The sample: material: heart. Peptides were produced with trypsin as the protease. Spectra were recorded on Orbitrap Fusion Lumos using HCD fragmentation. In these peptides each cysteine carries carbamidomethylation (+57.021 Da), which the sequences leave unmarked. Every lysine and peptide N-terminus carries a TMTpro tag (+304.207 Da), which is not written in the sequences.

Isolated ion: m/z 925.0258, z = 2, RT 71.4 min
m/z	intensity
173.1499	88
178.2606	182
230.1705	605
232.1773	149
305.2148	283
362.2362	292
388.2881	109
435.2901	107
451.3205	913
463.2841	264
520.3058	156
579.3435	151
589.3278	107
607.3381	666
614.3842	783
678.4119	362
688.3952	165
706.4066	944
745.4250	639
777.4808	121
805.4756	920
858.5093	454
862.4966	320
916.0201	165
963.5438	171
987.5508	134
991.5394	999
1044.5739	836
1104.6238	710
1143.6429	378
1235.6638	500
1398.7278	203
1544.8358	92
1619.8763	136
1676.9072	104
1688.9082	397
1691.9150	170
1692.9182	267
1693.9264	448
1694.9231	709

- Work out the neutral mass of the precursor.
  1848.037 Da = 2 × (m/z − 1.00728).

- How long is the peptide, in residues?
  It contains 12 residues.

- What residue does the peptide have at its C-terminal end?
  Lysine, written K.

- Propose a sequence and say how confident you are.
  GTGSVVGELMYK, 99%

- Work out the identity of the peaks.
  - cleaved tag, 305.2148
- b_1, 362.2362
- a_2, 435.2901
- y_1, 451.3205
- b_2, 463.2841
- b_3, 520.3058
- a_4, 579.3435
- b_4-H2O, 589.3278
- b_4, 607.3381
- y_2, 614.3842
- a_5, 678.4119
- b_5-H2O, 688.3952
- b_5, 706.4066
- y_3, 745.4250
- a_6, 777.4808
- b_6, 805.4756
- y_4, 858.5093
- b_7, 862.4966
- precursor-H2O(2+), 916.0201
- a_8, 963.5438
- y_5, 987.5508
- b_8, 991.5394
- y_6, 1044.5739
- b_9, 1104.6238
- y_7, 1143.6429
- b_10, 1235.6638
- b_11, 1398.7278

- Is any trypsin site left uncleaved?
  No, none.

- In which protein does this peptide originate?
  Electrogenic aspartate/glutamate antiporter SLC25A12, mitochondrial (Slc25a12, Q8BH59), residues 359 to 370.

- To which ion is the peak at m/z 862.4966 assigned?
  m/z 862.4966 is assigned as b_7, that is, the first 7 residues (GTGSVVG), charge 1+.